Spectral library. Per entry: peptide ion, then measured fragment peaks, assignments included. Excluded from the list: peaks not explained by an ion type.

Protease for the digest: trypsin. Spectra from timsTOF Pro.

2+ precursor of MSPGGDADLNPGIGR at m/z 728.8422
- 232.137 : 1.2 (y2+)
- 327.127 : 4.5 (int. PGGD)
- 345.219 : 1.6 (y3+)
- 398.160 : 3.5 (int. PGGDA)
- 412.164 : 1.4 (b5-H2O+)
- 482.267 : 2.3 (y5-NH3+)
- 499.293 : 22.5 (y5+)
- 513.184 : 1.3 (int. PGGDAD)
- 610.795 : 3.5 (y13-H2O++)
- 611.287 : 2.4 (y13-NH3++)
- 613.335 : 13.0 (y6+)
- 619.802 : 100.0 (y13++)
- 663.316 : 7.3 (y14++)
- 720.325 : 1.4 (prec-NH3++)
- 726.413 : 16.0 (y7+)
- 841.442 : 11.5 (y8+)
- 912.476 : 3.8 (y9+)
- 1027.507 : 1.2 (y10+)
- 1084.531 : 4.7 (y11+)
- 1141.546 : 7.2 (y12+)
- 1238.586 : 5.9 (y13+)
Est. probability: 99%

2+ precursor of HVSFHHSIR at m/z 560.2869
- 453.228 : 21.7 (b4-H2O+)
- 590.274 : 9.2 (b5-H2O+)
- 649.354 : 12.7 (y5+)
- 796.407 : 23.0 (y6+)
- 883.445 : 100.0 (y7+)
- 982.508 : 20.3 (y8+)
Est. probability: 99%

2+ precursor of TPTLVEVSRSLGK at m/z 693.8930
- 386.237 : 8.7 (y4-H2O+)
- 413.233 : 51.4 (b4+)
- 478.769 : 9.3 (y9-H2O++)
- 512.300 : 67.0 (b5+)
- 543.318 : 9.5 (y5-NH3+)
- 560.350 : 24.6 (y5+)
- 585.848 : 12.5 (y11-H2O++)
- 592.326 : 24.4 (b11++)
- 630.342 : 14.7 (y6-NH3+)
- 641.344 : 22.0 (b6+)
- 643.370 : 33.1 (y12++)
- 647.377 : 19.9 (y6+)
- 684.890 : 32.6 (prec-H2O++)
- 685.387 : 34.0 (prec-NH3++)
- 746.441 : 36.6 (y7+)
- 858.462 : 16.4 (y8-NH3+)
- 875.485 : 100.0 (y8+)
- 974.552 : 91.4 (y9+)
- 1087.638 : 31.7 (y10+)
- 1188.675 : 8.9 (y11+)
Est. probability: 99%